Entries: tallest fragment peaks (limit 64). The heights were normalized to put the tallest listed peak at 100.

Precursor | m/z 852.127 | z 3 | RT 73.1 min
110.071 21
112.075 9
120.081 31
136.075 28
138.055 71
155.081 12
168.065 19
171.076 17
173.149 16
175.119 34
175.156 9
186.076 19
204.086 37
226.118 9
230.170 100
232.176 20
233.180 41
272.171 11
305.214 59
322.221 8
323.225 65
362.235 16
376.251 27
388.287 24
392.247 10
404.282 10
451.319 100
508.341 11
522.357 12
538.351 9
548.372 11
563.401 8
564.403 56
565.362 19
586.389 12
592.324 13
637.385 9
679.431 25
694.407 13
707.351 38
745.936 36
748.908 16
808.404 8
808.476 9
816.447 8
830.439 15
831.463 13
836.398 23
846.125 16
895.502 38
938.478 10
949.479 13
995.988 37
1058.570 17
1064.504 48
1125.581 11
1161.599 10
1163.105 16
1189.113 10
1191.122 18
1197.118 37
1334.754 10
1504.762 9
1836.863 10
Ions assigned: 451.319 y1; 305.214 intact tag; 564.403 y2; 1064.504 b7; 707.351 b4; 895.502 y5; 995.988 b12++; 745.936 y7++; 136.075 Y immonium; 679.431 y3; 836.398 b5; 1058.570 y6; 748.908 b8++; 846.125 prec-H2O+++; 362.235 b1; 830.439 b9++; 949.479 b6; 592.324 b3; 938.478 b11++; 808.476 y4; 808.404 a5
Hits: {"(tmtpro)-GTEDELDK(tmtpro)YSEDLK(tmtpro)": "very high, 99%"}
Monoisotopic mass: 2553.3632 Da | Organism: Homo sapiens | Neutral mass: 2553.359 Da

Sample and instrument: In terms of species, the sample is from Homo sapiens. Proteolysis was carried out with trypsin. Acquisition details: instrument Orbitrap Exploris 480, fragmentation HCD.